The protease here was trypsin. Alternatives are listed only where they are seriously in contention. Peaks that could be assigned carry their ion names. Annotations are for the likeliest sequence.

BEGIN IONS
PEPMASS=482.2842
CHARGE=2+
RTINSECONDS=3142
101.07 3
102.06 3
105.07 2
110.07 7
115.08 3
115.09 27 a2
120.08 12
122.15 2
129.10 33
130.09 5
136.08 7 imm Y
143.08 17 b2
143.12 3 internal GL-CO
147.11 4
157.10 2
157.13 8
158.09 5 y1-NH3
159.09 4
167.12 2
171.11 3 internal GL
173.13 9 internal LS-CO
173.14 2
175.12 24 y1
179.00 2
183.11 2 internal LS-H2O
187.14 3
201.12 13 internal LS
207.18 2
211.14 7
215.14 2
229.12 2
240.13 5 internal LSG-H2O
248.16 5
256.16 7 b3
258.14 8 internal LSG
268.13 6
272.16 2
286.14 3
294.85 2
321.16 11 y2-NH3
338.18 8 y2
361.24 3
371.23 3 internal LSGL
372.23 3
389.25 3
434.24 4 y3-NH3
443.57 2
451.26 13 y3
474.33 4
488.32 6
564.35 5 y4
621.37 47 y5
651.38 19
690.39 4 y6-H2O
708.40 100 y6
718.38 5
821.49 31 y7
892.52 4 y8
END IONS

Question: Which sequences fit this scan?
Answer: AALSGLLYR
Conf.: firm